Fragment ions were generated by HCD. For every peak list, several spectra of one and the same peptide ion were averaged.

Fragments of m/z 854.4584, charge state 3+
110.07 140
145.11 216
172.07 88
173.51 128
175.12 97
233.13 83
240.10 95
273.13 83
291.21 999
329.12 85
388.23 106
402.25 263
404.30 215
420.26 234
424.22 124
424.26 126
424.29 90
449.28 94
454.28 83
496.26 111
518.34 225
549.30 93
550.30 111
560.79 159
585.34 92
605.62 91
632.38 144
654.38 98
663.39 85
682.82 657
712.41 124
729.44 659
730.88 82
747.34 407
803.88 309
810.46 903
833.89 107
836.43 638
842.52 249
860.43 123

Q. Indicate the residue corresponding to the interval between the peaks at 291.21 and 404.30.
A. Gap of 113.09 observed, consistent with residue mass 113.08 for leucine or isoleucine (L/I).

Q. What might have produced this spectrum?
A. [+144.1021]-NVSC[+57.0215]NK[+144.1021]EEDELILPNNLK[+144.1021] 0.99

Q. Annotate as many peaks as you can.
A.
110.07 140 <unknown>
145.11 216 <whole tag>
172.07 88 <unknown>
173.51 128 <unknown>
175.12 97 <unknown>
233.13 83 <unknown>
240.10 95 <unknown>
273.13 83 <unknown>
291.21 999 <y1>
329.12 85 <unknown>
388.23 106 <unknown>
402.25 263 <internal-K[+144.1021]E>
404.30 215 <y2>
420.26 234 <unknown>
424.22 124 <unknown>
424.26 126 <unknown>
424.29 90 <unknown>
449.28 94 <unknown>
454.28 83 <unknown>
496.26 111 <b6(2+)>
518.34 225 <y3>
549.30 93 <unknown>
550.30 111 <unknown>
560.79 159 <b7(2+)>
585.34 92 <unknown>
605.62 91 <unknown>
632.38 144 <y4>
654.38 98 <unknown>
663.39 85 <unknown>
682.82 657 <b9(2+)>
712.41 124 <y5-NH3>
729.44 659 <y5>
730.88 82 <unknown>
747.34 407 <b10(2+)>
803.88 309 <b11(2+)>
810.46 903 <unknown>
833.89 107 <unknown>
836.43 638 <unknown>
842.52 249 <y6>
860.43 123 <b12(2+)>

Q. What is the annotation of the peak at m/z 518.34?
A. m/z 518.34 represents y3, namely the last 3 residues (NLK), charge 1+.